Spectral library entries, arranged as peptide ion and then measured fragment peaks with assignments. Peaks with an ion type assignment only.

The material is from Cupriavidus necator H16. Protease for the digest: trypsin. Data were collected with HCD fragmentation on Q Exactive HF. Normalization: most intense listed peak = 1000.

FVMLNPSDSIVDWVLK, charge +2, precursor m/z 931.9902
x: 129.1022 | height: 63 | assignment: y1-H2O
x: 147.1128 | height: 77 | assignment: y1
x: 159.0919 | height: 62 | assignment: imm. W
x: 201.1237 | height: 58 | assignment: int. SI
x: 217.1371 | height: 134 | assignment: int. ML-CO
x: 219.1494 | height: 289 | assignment: a2
x: 228.1343 | height: 92 | assignment: int. LN
x: 231.1162 | height: 46 | assignment: int. VM
x: 245.1317 | height: 139 | assignment: int. ML
x: 247.1443 | height: 684 | assignment: b2
x: 260.1973 | height: 82 | assignment: y2
x: 359.1750 | height: 209 | assignment: int. MLN
x: 378.1847 | height: 429 | assignment: b3
x: 463.2719 | height: 68 | assignment: a4
x: 491.2683 | height: 71 | assignment: b4
x: 545.3453 | height: 162 | assignment: y4
x: 588.2856 | height: 42 | assignment: b5-NH3
x: 599.3057 | height: 61 | assignment: int. PSDSIV
x: 605.3146 | height: 59 | assignment: b5
x: 629.8393 | height: 102 | assignment: y11^2
x: 660.3723 | height: 126 | assignment: y5
x: 759.4419 | height: 120 | assignment: y6
x: 872.5222 | height: 45 | assignment: y7
x: 959.5601 | height: 116 | assignment: y8
x: 1074.5870 | height: 65 | assignment: y9
x: 1161.6234 | height: 101 | assignment: y10
x: 1240.6642 | height: 45 | assignment: y11-H2O
x: 1258.6692 | height: 1000 | assignment: y11
x: 1355.6932 | height: 69 | assignment: y12-NH3
x: 1372.7125 | height: 341 | assignment: y12
x: 1485.7952 | height: 106 | assignment: y13
x: 1616.8364 | height: 58 | assignment: y14
Confidence: 99%

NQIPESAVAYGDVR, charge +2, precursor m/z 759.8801
x: 136.0757 | height: 14 | assignment: imm. Y
x: 175.1190 | height: 28 | assignment: y1
x: 199.1078 | height: 11 | assignment: int. PE-CO
x: 215.1137 | height: 26 | assignment: a2
x: 225.0984 | height: 15 | assignment: b2-H2O
x: 226.0822 | height: 160 | assignment: b2-NH3
x: 227.1024 | height: 21 | assignment: int. PE
x: 243.1088 | height: 819 | assignment: b2
x: 274.1872 | height: 199 | assignment: y2
x: 314.1345 | height: 13 | assignment: int. PES
x: 328.1978 | height: 16 | assignment: a3
x: 338.1826 | height: 21 | assignment: b3-H2O
x: 339.1659 | height: 47 | assignment: b3-NH3
x: 356.1927 | height: 296 | assignment: b3
x: 385.1722 | height: 16 | assignment: int. PESA
x: 446.2356 | height: 18 | assignment: y4
x: 484.2414 | height: 12 | assignment: int. PESAV
x: 555.2767 | height: 14 | assignment: int. PESAVA
x: 582.2868 | height: 43 | assignment: b5
x: 609.2993 | height: 22 | assignment: y5
x: 638.8300 | height: 16 | assignment: y12^2
x: 680.3359 | height: 48 | assignment: y6
x: 779.4043 | height: 37 | assignment: y7
x: 850.4467 | height: 22 | assignment: y8
x: 937.4735 | height: 70 | assignment: y9
x: 1066.5139 | height: 31 | assignment: y10
x: 1145.5576 | height: 20 | assignment: y11-H2O
x: 1163.5692 | height: 1000 | assignment: y11
x: 1276.6525 | height: 79 | assignment: y12
Confidence: 99%

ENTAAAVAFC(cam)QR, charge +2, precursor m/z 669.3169
x: 102.0555 | height: 112 | assignment: a1
x: 173.0923 | height: 90 | assignment: int. TA
x: 175.1191 | height: 151 | assignment: y1
x: 216.0981 | height: 109 | assignment: a2
x: 226.0822 | height: 224 | assignment: b2-H2O
x: 226.1187 | height: 67 | assignment: int. TAA-H2O
x: 244.0930 | height: 218 | assignment: b2
x: 244.1291 | height: 54 | assignment: int. TAA
x: 327.1300 | height: 390 | assignment: b3-H2O
x: 345.1404 | height: 140 | assignment: b3
x: 398.1671 | height: 376 | assignment: b4-H2O
x: 416.1774 | height: 56 | assignment: b4
x: 463.2077 | height: 151 | assignment: y3
x: 469.2043 | height: 269 | assignment: b5-H2O
x: 487.2146 | height: 51 | assignment: b5
x: 540.2428 | height: 143 | assignment: b6-H2O
x: 541.2275 | height: 64 | assignment: b6-NH3
x: 558.2523 | height: 56 | assignment: b6
x: 610.2769 | height: 373 | assignment: y4
x: 681.3138 | height: 1000 | assignment: y5
x: 780.3821 | height: 737 | assignment: y6
x: 851.4193 | height: 926 | assignment: y7
x: 922.4568 | height: 930 | assignment: y8
x: 993.4949 | height: 397 | assignment: y9
x: 1094.5449 | height: 233 | assignment: y10
Confidence: 99%

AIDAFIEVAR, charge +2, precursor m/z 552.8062
x: 84.0450 | height: 58 | assignment: imm. E-H2O
x: 86.0971 | height: 839 | assignment: imm. L/I
x: 102.0555 | height: 34 | assignment: imm. E
x: 120.0811 | height: 199 | assignment: imm. F
x: 143.1181 | height: 24 | assignment: int. VA-CO
x: 157.1338 | height: 1000 | assignment: a2
x: 158.0925 | height: 20 | assignment: y1-NH3
x: 159.0766 | height: 46 | assignment: int. DA-CO
x: 171.1132 | height: 19 | assignment: int. VA
x: 175.1193 | height: 127 | assignment: y1
x: 185.1287 | height: 323 | assignment: b2
x: 187.0717 | height: 33 | assignment: int. DA
x: 191.1181 | height: 20 | assignment: int. AF-CO
x: 201.1235 | height: 25 | assignment: int. ID-CO
x: 215.1389 | height: 19 | assignment: int. IE-CO
x: 219.1131 | height: 22 | assignment: int. AF
x: 229.1185 | height: 53 | assignment: int. ID
x: 243.1346 | height: 20 | assignment: int. IE
x: 246.1563 | height: 39 | assignment: y2
x: 300.1556 | height: 282 | assignment: b3
x: 334.1382 | height: 62 | assignment: int. DAF
x: 343.1970 | height: 31 | assignment: a4
x: 345.2245 | height: 76 | assignment: y3
x: 371.1925 | height: 61 | assignment: b4
x: 474.2676 | height: 178 | assignment: y4
x: 518.2629 | height: 21 | assignment: b5
x: 587.3518 | height: 301 | assignment: y5
x: 734.4202 | height: 279 | assignment: y6
x: 805.4579 | height: 210 | assignment: y7
x: 920.4845 | height: 607 | assignment: y8
Confidence: 99%

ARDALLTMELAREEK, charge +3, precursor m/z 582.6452
x: 129.1024 | height: 311 | assignment: y1-H2O
x: 130.0864 | height: 285 | assignment: y1-NH3
x: 147.1128 | height: 387 | assignment: y1
x: 205.1010 | height: 120 | assignment: int. TM-CO
x: 211.1193 | height: 75 | assignment: b2-NH3
x: 233.0951 | height: 107 | assignment: int. TM
x: 258.1449 | height: 221 | assignment: y2-H2O
x: 261.0902 | height: 106 | assignment: int. ME
x: 276.1556 | height: 217 | assignment: y2
x: 362.2101 | height: 132 | assignment: b7-H2O^2
x: 371.2162 | height: 139 | assignment: b7^2
x: 373.2143 | height: 181 | assignment: y6^2
x: 414.2087 | height: 129 | assignment: b4
x: 427.7320 | height: 79 | assignment: b8-H2O^2
x: 437.7350 | height: 136 | assignment: y7^2
x: 499.2992 | height: 118 | assignment: a5
x: 503.2556 | height: 229 | assignment: y8^2
x: 527.2939 | height: 936 | assignment: b5
x: 553.7802 | height: 189 | assignment: y9^2
x: 561.2987 | height: 162 | assignment: y4
x: 576.6424 | height: 155 | assignment: prec-H2O^3
x: 576.9761 | height: 210 | assignment: prec-NH3^3
x: 612.3828 | height: 142 | assignment: a6
x: 614.3268 | height: 90 | assignment: y5-H2O
x: 632.3364 | height: 614 | assignment: y5
x: 640.3785 | height: 877 | assignment: b6
x: 671.3691 | height: 111 | assignment: b12^2
x: 713.4327 | height: 82 | assignment: a7
x: 723.4147 | height: 430 | assignment: b7-H2O
x: 727.4082 | height: 86 | assignment: y6-H2O
x: 735.8911 | height: 450 | assignment: b13^2
x: 741.4257 | height: 867 | assignment: b7
x: 745.4202 | height: 761 | assignment: y6
x: 800.4122 | height: 469 | assignment: b14^2
x: 856.4521 | height: 218 | assignment: y7-H2O
x: 872.4673 | height: 299 | assignment: b8
x: 874.4635 | height: 1000 | assignment: y7
x: 1001.5099 | height: 345 | assignment: b9
x: 1005.5042 | height: 495 | assignment: y8
x: 1106.5530 | height: 302 | assignment: y9
Confidence: 99%

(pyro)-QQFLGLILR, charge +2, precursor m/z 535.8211
x: 84.0450 | height: 55 | assignment: a1
x: 86.0970 | height: 274 | assignment: imm. L/I
x: 120.0810 | height: 641 | assignment: imm. F
x: 158.0928 | height: 14 | assignment: y1-NH3
x: 171.1129 | height: 15 | assignment: int. LG
x: 175.1191 | height: 180 | assignment: y1
x: 199.1809 | height: 13 | assignment: int. LI-CO
x: 212.1033 | height: 64 | assignment: a2
x: 222.0878 | height: 28 | assignment: b2-H2O
x: 223.0721 | height: 21 | assignment: b2-NH3
x: 227.1751 | height: 17 | assignment: int. LI
x: 233.1650 | height: 110 | assignment: int. FL-CO
x: 240.0980 | height: 357 | assignment: b2
x: 261.1599 | height: 28 | assignment: int. FL
x: 271.1764 | height: 46 | assignment: y2-NH3
x: 284.1971 | height: 45 | assignment: int. LGL
x: 288.2031 | height: 151 | assignment: y2
x: 318.1817 | height: 27 | assignment: int. FLG
x: 359.1714 | height: 129 | assignment: a3
x: 370.1400 | height: 11 | assignment: b3-NH3
x: 384.2610 | height: 17 | assignment: y3-NH3
x: 387.1664 | height: 429 | assignment: b3
x: 397.2816 | height: 13 | assignment: int. LGLI
x: 401.2872 | height: 245 | assignment: y3
x: 472.2554 | height: 37 | assignment: a4
x: 500.2506 | height: 75 | assignment: b4
x: 514.3714 | height: 109 | assignment: y4
x: 529.2785 | height: 11 | assignment: a5
x: 540.2455 | height: 17 | assignment: b5-NH3
x: 554.3669 | height: 11 | assignment: y5-NH3
x: 557.2723 | height: 125 | assignment: b5
x: 571.3929 | height: 1000 | assignment: y5
x: 670.3571 | height: 10 | assignment: b6
x: 684.4771 | height: 262 | assignment: y6
x: 831.5452 | height: 129 | assignment: y7
Confidence: 99%